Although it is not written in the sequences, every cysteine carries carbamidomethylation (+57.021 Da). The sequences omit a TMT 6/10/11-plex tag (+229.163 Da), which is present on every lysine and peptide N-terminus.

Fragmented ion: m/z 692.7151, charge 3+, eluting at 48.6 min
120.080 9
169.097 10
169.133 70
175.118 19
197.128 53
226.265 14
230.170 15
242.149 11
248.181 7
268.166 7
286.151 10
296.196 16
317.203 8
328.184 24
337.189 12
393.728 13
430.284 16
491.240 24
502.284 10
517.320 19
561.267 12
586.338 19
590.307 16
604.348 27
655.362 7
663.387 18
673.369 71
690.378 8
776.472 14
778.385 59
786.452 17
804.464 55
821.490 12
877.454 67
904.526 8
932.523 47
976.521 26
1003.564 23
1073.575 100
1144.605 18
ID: SLSSSLQAPVVSTVGMQR, almost certain
Theoretical neutral mass: 2075.1248 Da
Backbone bonds with an ion: 13 of 17
Organism: Homo sapiens
Measured neutral mass: 2075.123 Da
Order taken from the database: S5-L6, S12-T13, G15-Q17
Peaks accounted for: 175.12 [y1] | 491.24 [y4] | 590.31 [y5] | 778.39 [y7] | 877.45 [y8] | 976.52 [y9] | 1073.58 [y10] | 1144.61 [y11] | 317.20 [b1] | 430.28 [b2] | 517.32 [b3] | 604.35 [b4] | 804.46 [b6] | 932.52 [b7] | 1003.56 [b8] | 286.15 [y2-NH3] | 586.34 [b4-H2O] | 673.37 [b5-H2O] | 786.45 [b6-H2O] | 776.47 [a6] | 904.53 [a7] | 169.10 [int. AP] | 169.13 [int. PV-CO] | 197.13 [int. PV] | 242.15 [int. LQ] | 268.17 [int. APV] | 296.20 [int. PVV] | 230.17 [intact tag]

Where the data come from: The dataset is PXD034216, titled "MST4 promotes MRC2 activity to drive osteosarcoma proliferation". The origin of the sample is Homo sapiens. The sample: strain: SaOS-2; material: osteosarcoma cells; tmt mix: MST4 overexpression and empty vector control, three replicates each. Proteins were subjected to digestion with trypsin. Acquisition: HCD on Orbitrap Fusion.